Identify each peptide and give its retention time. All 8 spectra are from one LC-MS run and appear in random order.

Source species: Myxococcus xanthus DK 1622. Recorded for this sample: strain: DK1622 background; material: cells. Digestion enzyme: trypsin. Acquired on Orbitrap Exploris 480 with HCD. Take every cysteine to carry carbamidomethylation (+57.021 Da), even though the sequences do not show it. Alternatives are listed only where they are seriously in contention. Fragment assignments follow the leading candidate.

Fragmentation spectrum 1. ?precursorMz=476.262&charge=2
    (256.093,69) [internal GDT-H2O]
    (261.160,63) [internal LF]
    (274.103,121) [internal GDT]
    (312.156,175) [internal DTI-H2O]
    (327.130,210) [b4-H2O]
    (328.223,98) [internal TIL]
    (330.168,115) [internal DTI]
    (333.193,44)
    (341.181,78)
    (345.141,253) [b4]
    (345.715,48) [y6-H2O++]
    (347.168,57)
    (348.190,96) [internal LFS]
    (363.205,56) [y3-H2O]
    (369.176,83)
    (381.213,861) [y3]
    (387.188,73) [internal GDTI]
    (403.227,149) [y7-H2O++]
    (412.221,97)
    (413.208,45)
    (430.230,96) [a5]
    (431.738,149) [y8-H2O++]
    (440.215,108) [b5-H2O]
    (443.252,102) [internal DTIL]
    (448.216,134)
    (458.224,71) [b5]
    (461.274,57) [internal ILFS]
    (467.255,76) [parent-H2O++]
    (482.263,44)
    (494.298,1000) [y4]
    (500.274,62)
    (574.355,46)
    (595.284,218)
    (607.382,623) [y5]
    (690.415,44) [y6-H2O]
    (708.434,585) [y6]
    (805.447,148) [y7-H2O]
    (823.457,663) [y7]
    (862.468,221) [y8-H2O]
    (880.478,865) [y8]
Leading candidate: AGDTILFSK [high, 99%]
tR = 21.8 min

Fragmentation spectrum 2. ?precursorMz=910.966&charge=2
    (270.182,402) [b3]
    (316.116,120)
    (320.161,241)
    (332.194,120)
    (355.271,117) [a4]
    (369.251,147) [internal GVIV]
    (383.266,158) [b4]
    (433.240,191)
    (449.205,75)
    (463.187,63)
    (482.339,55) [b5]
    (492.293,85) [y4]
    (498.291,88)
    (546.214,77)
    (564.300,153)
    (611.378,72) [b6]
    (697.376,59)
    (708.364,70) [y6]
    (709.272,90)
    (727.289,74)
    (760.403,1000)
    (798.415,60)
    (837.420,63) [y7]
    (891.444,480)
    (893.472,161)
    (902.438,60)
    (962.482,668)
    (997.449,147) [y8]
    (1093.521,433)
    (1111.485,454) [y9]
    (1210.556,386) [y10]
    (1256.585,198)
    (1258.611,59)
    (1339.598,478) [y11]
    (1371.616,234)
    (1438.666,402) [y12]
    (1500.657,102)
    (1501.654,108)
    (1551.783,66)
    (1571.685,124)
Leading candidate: IGVIVEVNCETDFVAR [high, 99%]
Another precursor seems to contribute: TFAEDYMAMPVMTGQK (2+), giving b3 320.161, y3 332.194, y4 433.240, b4 449.205, y7 760.403, y8 891.444, y9 962.482, y10 1093.521, y11 1256.585, y12 1371.616, y13 1500.657, y14 1571.685
tR = 30.1 min

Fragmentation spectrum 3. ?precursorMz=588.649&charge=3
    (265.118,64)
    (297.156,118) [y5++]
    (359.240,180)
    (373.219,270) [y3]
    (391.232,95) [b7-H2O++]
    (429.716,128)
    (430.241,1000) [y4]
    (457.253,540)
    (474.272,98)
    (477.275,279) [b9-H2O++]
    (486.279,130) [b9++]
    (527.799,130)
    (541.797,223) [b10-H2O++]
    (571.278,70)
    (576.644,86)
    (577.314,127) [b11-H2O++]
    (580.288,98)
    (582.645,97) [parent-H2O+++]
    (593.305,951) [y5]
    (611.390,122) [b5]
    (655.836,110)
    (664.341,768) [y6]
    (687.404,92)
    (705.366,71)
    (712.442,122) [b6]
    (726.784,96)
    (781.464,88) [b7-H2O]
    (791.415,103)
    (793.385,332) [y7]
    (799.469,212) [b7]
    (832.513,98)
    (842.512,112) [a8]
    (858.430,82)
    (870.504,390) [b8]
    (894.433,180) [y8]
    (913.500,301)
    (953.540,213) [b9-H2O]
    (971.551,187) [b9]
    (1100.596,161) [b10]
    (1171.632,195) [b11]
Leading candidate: LIRVETSATEAYGPTR [high, 99%]
tR = 18.3 min

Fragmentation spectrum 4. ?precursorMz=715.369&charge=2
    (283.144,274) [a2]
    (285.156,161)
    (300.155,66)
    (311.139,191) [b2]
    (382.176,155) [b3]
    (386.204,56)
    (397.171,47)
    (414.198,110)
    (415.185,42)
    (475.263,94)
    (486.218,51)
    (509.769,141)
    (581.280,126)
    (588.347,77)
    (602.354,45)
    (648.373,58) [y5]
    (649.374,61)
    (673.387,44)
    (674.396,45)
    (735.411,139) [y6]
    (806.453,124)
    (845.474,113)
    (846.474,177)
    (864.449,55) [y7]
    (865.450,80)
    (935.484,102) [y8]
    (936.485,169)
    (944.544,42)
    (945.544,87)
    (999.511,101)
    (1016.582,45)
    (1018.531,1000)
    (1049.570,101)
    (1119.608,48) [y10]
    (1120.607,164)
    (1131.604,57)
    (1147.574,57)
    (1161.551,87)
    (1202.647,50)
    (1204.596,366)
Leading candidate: FYALAESPQLYK [high, 99%]
Another precursor seems to contribute: DIADAVTAAGVEVAK (2+), giving b3 300.155, b4 415.185, b5 486.218, y6 602.354, y7 673.387, y9 845.474, y10 944.544
tR = 27.0 min

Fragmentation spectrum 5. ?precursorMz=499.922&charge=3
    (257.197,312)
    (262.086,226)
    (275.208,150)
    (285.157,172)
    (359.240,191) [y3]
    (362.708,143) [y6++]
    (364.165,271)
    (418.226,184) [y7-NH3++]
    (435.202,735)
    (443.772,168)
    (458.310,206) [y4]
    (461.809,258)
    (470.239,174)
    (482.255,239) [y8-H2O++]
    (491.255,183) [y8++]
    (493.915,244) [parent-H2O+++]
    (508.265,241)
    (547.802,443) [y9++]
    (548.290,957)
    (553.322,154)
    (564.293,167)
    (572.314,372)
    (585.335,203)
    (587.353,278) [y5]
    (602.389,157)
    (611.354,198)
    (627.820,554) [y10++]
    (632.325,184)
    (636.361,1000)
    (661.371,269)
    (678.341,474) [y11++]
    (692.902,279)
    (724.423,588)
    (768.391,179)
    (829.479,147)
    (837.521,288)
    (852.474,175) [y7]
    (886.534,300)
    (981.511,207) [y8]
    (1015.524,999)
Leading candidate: AATCLEQHEVALR [high, 99%]
Another precursor seems to contribute: LIKKPEQILAGCK (3+), giving y3 364.165, y4 435.202, y5 548.290, y6 661.371, b7 837.521, y9 1015.524
tR = 16.5 min

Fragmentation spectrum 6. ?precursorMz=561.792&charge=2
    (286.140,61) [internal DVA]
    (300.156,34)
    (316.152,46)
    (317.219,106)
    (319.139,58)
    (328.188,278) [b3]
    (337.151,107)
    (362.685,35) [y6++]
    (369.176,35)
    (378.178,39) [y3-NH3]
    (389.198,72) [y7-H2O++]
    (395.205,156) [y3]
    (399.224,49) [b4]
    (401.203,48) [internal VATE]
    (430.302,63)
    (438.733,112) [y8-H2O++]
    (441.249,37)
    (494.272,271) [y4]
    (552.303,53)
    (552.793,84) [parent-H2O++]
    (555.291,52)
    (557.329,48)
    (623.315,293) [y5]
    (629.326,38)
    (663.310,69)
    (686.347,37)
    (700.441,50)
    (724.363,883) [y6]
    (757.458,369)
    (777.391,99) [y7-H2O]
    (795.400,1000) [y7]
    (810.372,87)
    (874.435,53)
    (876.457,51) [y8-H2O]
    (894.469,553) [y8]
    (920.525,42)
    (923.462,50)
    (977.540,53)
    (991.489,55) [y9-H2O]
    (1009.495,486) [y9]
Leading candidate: IDVATEVYGR [high, 99%]
tR = 20.2 min

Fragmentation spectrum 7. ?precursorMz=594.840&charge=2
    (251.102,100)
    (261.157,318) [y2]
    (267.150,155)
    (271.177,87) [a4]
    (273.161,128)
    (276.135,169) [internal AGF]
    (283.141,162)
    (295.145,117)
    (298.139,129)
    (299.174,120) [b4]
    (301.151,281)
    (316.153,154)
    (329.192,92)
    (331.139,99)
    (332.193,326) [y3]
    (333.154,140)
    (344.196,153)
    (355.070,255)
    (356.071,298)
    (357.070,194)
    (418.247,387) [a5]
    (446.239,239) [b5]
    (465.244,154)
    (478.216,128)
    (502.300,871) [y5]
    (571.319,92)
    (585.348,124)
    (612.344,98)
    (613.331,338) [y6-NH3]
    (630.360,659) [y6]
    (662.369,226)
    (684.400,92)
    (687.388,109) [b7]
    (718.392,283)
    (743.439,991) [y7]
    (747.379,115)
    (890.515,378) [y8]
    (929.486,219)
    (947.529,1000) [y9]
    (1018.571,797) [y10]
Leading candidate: GLAGFIQGLANK [high, 99%]
tR = 31.8 min

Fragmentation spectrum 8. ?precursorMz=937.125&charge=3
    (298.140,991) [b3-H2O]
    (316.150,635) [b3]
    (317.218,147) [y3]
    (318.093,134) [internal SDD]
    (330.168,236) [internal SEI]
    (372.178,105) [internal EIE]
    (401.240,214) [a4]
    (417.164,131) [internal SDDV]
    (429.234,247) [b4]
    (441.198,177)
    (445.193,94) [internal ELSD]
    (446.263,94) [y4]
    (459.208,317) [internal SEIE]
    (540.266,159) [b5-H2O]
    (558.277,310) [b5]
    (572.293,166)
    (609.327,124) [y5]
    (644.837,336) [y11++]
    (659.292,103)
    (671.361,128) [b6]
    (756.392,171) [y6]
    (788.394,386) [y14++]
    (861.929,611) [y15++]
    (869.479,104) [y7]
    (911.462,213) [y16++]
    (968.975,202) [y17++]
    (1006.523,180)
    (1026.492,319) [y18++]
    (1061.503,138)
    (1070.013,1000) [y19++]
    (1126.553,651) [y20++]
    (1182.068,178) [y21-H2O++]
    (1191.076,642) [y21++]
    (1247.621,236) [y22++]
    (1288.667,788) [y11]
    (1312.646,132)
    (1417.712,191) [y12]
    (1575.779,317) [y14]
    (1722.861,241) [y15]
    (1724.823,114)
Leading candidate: VSEIELSDDVFGTEPNAHLFYEVAK [high, 99%]
tR = 34.4 min